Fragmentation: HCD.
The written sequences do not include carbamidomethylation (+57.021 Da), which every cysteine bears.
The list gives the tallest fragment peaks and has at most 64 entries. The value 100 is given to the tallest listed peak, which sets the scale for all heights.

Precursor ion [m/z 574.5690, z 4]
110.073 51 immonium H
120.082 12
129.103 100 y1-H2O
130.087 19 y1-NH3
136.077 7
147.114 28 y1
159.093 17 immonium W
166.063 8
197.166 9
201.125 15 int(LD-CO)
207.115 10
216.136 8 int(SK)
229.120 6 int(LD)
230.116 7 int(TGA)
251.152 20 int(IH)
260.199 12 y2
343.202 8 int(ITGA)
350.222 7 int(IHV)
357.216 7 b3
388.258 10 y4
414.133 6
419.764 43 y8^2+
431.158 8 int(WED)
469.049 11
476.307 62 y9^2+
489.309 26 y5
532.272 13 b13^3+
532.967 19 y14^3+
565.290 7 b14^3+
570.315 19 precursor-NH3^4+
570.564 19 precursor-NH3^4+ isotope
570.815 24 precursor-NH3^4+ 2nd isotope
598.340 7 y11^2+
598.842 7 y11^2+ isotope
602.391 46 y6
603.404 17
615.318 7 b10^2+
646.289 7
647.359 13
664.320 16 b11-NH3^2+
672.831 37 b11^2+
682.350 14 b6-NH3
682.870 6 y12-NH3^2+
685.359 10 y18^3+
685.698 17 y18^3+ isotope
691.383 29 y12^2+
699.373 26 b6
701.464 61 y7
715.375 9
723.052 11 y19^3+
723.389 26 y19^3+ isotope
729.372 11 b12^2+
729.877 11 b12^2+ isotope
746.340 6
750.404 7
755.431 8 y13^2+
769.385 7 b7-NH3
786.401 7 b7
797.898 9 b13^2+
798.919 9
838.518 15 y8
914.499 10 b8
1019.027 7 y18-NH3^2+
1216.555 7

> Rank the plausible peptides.
KLDLNDSKWEDIHVITGALK
Confidence: 99%
Not ruled out: none

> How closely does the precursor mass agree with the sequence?
The theoretical value, m/z 574.5640, yields a relative error of +8.6 ppm.

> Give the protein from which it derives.
Rho GTPase-activating protein 12 (ARHGAP12, Q8IWW6), residues 712 to 731.

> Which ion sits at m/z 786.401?
The peak at m/z 786.401 is assigned to b7, which represents the first 7 residues (KLDLNDS), charge 1+.

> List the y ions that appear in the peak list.
y1, y2, y4, y5, y6, y7, y8, y9, y11, y12, y13, y14, y18 and y19.